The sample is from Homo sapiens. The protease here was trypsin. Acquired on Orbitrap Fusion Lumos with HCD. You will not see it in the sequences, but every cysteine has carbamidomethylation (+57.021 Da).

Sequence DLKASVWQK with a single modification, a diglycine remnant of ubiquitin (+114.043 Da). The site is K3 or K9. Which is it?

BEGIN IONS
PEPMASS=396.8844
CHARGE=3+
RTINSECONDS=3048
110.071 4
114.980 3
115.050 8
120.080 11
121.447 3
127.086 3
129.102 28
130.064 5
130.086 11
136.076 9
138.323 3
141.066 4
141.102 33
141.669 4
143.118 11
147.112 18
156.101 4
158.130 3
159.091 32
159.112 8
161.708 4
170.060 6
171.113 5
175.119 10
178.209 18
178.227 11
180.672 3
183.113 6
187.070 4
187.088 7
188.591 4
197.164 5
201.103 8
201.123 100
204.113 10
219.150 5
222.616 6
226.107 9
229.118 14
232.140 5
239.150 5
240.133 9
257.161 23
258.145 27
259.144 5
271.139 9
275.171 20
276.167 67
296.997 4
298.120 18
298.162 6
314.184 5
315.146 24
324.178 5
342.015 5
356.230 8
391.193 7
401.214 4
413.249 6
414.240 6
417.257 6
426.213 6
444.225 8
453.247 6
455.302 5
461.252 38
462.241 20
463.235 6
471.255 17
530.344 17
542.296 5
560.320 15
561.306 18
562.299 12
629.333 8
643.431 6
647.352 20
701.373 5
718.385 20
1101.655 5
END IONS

Modification site K3, peptide DLK[GG]ASVWQK. Evidence: y2 at 275.171, y3 at 461.252 and y5 at 647.352. Fits K3. Does not fit K9.

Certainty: 99%
Peak labels: 201.123 [a2]; 461.252 [y3]; 159.091 [immonium W]; 129.102 [y1-18]; 258.145 [y2-17]; 257.161 [y2-18]; 647.352 [y5]; 275.171 [y2]; 718.385 [y6]; 147.112 [y1]; 471.255 [b3]; 560.320 [y4]; 229.118 [b2]; 130.086 [y1-17]; 240.133 [y6(3+)]; 629.333 [b5]; 444.225 [y3-17]; 453.247 [b3-18]; 222.616 [y3-17(2+)]; 701.373 [y6-17]; 542.296 [b4]; 324.178 [y5(2+)]; 401.214 [K[GG]AS internal]